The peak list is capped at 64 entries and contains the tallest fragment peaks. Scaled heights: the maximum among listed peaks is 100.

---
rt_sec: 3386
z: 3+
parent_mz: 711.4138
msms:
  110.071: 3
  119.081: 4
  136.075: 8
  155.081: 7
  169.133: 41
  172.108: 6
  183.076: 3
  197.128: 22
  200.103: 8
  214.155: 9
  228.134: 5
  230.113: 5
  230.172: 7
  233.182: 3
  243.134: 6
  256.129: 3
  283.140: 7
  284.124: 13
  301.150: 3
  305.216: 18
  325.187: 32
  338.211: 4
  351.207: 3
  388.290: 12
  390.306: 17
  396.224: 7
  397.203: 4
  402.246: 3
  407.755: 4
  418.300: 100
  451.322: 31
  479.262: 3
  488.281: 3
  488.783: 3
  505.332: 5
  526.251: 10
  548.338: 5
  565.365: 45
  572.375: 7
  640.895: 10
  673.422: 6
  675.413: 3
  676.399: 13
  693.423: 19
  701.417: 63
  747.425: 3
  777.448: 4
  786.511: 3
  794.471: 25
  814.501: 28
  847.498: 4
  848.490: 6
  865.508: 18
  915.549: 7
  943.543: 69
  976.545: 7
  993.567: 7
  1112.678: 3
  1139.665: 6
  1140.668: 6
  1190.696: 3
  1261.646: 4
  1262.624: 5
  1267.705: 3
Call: (tmtpro)-LPGELEPVQATQNK(tmtpro)
ID confidence: confident, 99%
Monoisotopic mass: 2131.2134 Da
Precursor error: +2.9 ppm
Matched intensity: 86%
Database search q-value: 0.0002
Protein: Eukaryotic translation initiation factor 3 subunit G (EIF3G, O75821)
Observed mass: 2131.220 Da
Marked peaks: int(PG) = 155.081, int(PV-CO) = 169.133, int(QA-CO) = 172.108, int(PV) = 197.128, int(QA) = 200.103, int(VQ) = 228.134, int(TQ) = 230.113, int(EL) = 243.134, int(QAT-H2O) = 283.140, int(PGE) = 284.124, int(QAT) = 301.150, whole tag = 305.216, int(PVQ) = 325.187, a_1 = 390.306, int(PVQA) = 396.224, b_1 = 418.300, y_1 = 451.322, y_6-H2O²⁺ = 488.281, y_6-H2O²⁺+i = 488.783, int(PGELE) = 526.251, y_2-NH3 = 548.338, y_2 = 565.365, b_3 = 572.375, a_4 = 673.422, y_3-H2O = 675.413, y_3-NH3 = 676.399, y_3 = 693.423, b_4 = 701.417, y_4-NH3 = 777.448, a_5 = 786.511, y_4 = 794.471, b_5 = 814.501, y_5-H2O = 847.498, y_5-NH3 = 848.490, y_5 = 865.508, a_6 = 915.549, b_6 = 943.543, y_6-NH3 = 976.545, y_6 = 993.567, b_8 = 1139.665, b_8+i = 1140.668

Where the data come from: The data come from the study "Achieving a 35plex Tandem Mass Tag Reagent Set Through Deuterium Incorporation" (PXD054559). The material is from Homo sapiens. Proteins were cut into peptides with trypsin. Fragmentation method: HCD.